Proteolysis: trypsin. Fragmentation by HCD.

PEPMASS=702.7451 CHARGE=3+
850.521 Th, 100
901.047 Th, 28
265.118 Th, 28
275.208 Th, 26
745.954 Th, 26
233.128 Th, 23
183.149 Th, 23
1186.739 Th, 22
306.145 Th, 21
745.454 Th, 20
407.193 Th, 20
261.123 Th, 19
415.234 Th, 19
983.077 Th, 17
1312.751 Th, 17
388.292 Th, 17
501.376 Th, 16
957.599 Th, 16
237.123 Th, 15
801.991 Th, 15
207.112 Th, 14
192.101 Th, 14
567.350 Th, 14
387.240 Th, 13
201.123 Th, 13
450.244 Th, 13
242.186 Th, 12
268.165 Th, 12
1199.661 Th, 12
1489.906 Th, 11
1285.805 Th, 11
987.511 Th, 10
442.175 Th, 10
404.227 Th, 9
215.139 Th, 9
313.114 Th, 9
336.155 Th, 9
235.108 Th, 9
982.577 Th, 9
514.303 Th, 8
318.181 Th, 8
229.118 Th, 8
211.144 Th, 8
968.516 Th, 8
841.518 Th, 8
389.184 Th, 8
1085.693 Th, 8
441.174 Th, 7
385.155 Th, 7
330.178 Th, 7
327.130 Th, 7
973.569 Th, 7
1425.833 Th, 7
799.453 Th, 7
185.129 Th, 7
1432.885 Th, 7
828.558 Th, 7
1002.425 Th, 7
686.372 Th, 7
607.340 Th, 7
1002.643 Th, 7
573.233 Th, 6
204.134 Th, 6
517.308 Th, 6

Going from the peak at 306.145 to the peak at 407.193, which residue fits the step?
Difference 101.048, in line with threonine (T) (residue mass 101.048).

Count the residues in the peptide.
19 amino acid residues.

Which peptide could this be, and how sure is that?
AAYTPLGFVTKEDIVLLKK
Posterior probability: 0.99

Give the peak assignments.
internal-PL-28 = 183.149, internal-VT = 201.123, internal-AY-28 = 207.112, internal-PL = 211.144, internal-DI = 229.118, internal-AY = 235.108, internal-YT-28 = 237.123, internal-LK = 242.186, internal-YT = 265.118, internal-PLG = 268.165, y2 = 275.208, b3 = 306.145, internal-LGF = 318.181, internal-AYT = 336.155, y3 = 388.292, b4-18 = 389.184, b4 = 407.193, internal-PLGF = 415.234, y4 = 501.376, internal-PLGFV = 514.303, y13^2 = 745.454, y13^2 13C = 745.954, y14^2 = 801.991, y7 = 828.558, y15-18^2 = 841.518, y15^2 = 850.521, y16^2 = 901.047, y8 = 957.599, y17-18^2 = 973.569, y17^2 = 982.577, y17^2 13C = 983.077, y9 = 1085.693, y10 = 1186.739, y11 = 1285.805, y12 = 1432.885, y13 = 1489.906

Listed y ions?
y2, y3, y4, y7, y8, y9, y10, y11, y12, y13, y14, y15, y16 and y17.

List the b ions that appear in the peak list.
b3 and b4.

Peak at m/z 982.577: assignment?
m/z 982.577, ion y17^2, the last 17 residues (YTPLGFVTKEDIVLLKK), charge 2+.